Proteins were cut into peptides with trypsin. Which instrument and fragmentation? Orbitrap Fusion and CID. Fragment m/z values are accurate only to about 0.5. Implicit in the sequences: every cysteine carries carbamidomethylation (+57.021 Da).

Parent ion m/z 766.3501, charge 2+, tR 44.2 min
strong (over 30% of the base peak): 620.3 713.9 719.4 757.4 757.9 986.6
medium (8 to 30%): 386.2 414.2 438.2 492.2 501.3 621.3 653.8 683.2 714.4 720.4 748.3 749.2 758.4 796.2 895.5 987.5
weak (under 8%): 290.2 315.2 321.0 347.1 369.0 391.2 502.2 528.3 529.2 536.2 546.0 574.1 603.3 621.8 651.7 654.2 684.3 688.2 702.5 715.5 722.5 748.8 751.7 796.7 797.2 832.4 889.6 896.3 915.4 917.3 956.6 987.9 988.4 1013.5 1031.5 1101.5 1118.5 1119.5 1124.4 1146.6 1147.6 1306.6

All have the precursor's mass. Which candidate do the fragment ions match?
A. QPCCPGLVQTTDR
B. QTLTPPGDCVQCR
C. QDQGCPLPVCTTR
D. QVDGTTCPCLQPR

Best fit: A

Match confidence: 0.99
Peak labels:
  757.4 parent-H2O(2+)
  986.6 y9
  719.4 y6
  620.3 y5
  683.2 b6-NH3
  895.5 b8-NH3
  796.2 b7-NH3
  987.5 y9 13C
  720.4 y6 13C
  492.2 y4
  386.2 b3
  653.8 y11(2+)
  621.3 y5 13C
  529.2 b4-NH3
  391.2 y3
  896.3 b8-NH3 13C
  684.3 b6-NH3 13C
  1146.6 y10
  832.4 y7
  528.3 b4-H2O
  603.3 y5-NH3
  290.2 y2
  889.6 y8
  1147.6 y10 13C
  1306.6 y11